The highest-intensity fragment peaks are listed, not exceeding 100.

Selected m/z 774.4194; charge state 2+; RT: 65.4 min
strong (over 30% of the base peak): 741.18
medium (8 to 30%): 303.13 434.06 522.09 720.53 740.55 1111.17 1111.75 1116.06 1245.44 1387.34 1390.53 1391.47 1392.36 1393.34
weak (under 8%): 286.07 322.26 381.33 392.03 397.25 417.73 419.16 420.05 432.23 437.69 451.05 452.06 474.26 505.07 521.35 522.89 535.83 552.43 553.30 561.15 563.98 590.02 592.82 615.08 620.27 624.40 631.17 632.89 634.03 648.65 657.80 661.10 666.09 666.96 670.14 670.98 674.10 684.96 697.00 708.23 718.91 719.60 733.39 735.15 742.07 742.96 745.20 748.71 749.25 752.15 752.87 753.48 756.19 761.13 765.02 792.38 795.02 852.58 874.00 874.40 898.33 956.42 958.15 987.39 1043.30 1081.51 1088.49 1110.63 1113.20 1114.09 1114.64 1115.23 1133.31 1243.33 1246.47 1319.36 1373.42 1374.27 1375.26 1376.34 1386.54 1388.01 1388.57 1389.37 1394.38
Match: [+304.2071]-EAQQLIEEQR, 90%
PTMs: a TMTpro tag on the N-terminus
Elemental formula: C59[13C]7H111N17[15N]2O23
Calculated monoisotopic mass: 1546.8276 Da
Error: -2.1 ppm
Cleavages seen: 7 of 9
Neutral mass: 1546.824 Da
Annotated peaks: 303.13 y2; 561.15 y4; 674.10 y5; 1043.30 y8; 522.09 y8(2+); 434.06 b1; 505.07 b2; 761.13 b4; 987.39 b6; 1245.44 b8; 1373.42 b9; 898.33 y7-17; 733.39 a4; 1246.47 b8 iso1; 1374.27 b9 iso1

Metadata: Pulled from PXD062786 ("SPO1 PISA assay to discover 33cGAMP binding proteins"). The sample under study is from Bacillus phage SPO1. Conditions of this sample: material: phage-infected cell lysate; extract: soluble protein after heat treatment (PISA); multiplexed conditions: buffer control, 3′3′-cGAMP 200 µM, 3′3′-cGG 200 µM; heat gradient 48–58 °C. Digestion was done with trypsin. Spectra were recorded on Orbitrap Eclipse using CID fragmentation. Fragment m/z values are accurate only to about 0.5.